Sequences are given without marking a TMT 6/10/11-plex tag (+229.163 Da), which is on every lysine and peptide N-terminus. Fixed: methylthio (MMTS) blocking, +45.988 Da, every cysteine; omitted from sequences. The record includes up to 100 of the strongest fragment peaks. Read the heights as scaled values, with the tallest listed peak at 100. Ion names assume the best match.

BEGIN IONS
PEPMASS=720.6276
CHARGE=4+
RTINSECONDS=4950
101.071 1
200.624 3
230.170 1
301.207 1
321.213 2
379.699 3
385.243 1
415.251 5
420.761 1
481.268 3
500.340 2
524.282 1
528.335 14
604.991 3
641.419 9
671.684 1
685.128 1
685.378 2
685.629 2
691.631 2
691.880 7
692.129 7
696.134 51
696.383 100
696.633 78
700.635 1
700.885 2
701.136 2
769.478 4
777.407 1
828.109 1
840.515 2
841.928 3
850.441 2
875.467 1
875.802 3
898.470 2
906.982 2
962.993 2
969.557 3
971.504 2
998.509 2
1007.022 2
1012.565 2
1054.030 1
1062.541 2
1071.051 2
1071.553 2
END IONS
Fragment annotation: b1 +A (301.21); b2 +N (415.25); b3 +L (528.34); b4 +L (641.42); b5 +Q (769.48); b6 +A (840.52); b7 +E (969.56); b16^2+ (1012.57); y3-H3PO4^2+ (200.62); y6-H3PO4^2+ (379.70); y14-H3PO4^2+ (850.44); y15-H3PO4^2+ (906.98); y16-H3PO4^2+ (971.50); y17-H3PO4^2+ (1007.02); y18-H3PO4^2+ (1071.05); a3 (500.34); parent-H3PO4^4+ (696.13); immonium Q (101.07); cleaved tag (230.17); parent-H3PO4^4+ M+1 (696.38); parent-H3PO4^4+ M+2 (696.63); y18-H3PO4^2+ M+1 (1071.55)
Proposed peptides: {"ANLLQAEIEELRATLEQTERS[+79.9663]R": "medium, 75%", "ANLLQAEIEELRATLEQT[+79.9663]ERSR": "very low, 15%"}
Neutral mass: 2878.481 Da

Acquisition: Species: Mus musculus. Conditions of this sample: strain: C57BL/6J; material: quadriceps muscle; extract: TiO2 phosphopeptide enrichment (acetyl-lysine flow-through); sex: male; mixed groups: young, aged, aged + Corylin, pooled reference. Proteins were proteolysed with trypsin. Measurements were performed with Orbitrap Fusion Lumos as the instrument.